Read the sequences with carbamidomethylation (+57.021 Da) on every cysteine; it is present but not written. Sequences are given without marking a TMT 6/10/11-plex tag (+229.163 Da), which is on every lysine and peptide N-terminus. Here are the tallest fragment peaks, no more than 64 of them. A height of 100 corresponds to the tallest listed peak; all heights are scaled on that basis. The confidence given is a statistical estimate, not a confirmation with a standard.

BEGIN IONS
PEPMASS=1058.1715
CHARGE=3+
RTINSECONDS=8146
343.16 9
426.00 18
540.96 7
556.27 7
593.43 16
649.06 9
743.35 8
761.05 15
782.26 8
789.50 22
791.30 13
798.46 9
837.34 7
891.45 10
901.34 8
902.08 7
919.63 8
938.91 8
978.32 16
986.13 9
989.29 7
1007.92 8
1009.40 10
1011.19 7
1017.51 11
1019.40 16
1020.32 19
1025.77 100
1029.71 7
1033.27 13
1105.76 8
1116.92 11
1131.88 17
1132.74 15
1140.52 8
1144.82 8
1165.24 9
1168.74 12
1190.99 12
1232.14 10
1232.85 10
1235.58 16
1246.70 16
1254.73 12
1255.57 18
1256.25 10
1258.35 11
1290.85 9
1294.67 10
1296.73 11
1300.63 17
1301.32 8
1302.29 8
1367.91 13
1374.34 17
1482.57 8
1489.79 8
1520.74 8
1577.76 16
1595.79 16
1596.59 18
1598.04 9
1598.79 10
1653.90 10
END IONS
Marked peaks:
593.43: y5
891.45: y8 +NLA
1019.40: y9 +Q
1235.58: y11 +SE
1520.74: y14 +PST
761.05: y14^2+
1577.76: y15 +G
938.91: y18^2+ +ADL
1131.88: y22^2+
343.16: b1 +L
1168.74: b10
1296.73: b11 +Q
649.06: b11^2+
1482.57: b13 +AD
1595.79: b14 +L
798.46: b14^2+
1255.57: b23^2+
1290.85: b24^2+ +A
1374.34: b25^2+ +S[Phospho]
789.50: y15^2+ or b14-H2O^2+
1025.77: parent-H3PO4^3+
Peptide call: LPSGPTEAEGQADLGPSTSEQNLAS[Phospho]PGPR, secure
Modified residues: phosphorylation on S25
Formula: C127[13C]4H212N36[15N]O52P
Calculated monoisotopic mass: 3171.4924 Da
Precursor mass error: +0.1 ppm
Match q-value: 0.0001
Protein match: C2 calcium-dependent domain-containing protein 4C (C2cd4c, Q5HZI2)
Taxon: Mus musculus

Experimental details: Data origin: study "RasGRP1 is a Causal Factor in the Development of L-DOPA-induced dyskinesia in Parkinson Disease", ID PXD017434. Sample species: Mus musculus. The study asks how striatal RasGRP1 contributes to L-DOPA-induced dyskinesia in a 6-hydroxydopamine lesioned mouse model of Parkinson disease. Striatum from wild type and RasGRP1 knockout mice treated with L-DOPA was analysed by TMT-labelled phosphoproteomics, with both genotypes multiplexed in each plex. Recorded for this sample: material: striatum; treatment: L-DOPA; extract: phosphopeptide enrichment (Fe-NTA). Digestion: trypsin. Instrument: Orbitrap Fusion; fragmentation: CID. MS2 resolution: low (0.5 m/z tolerance).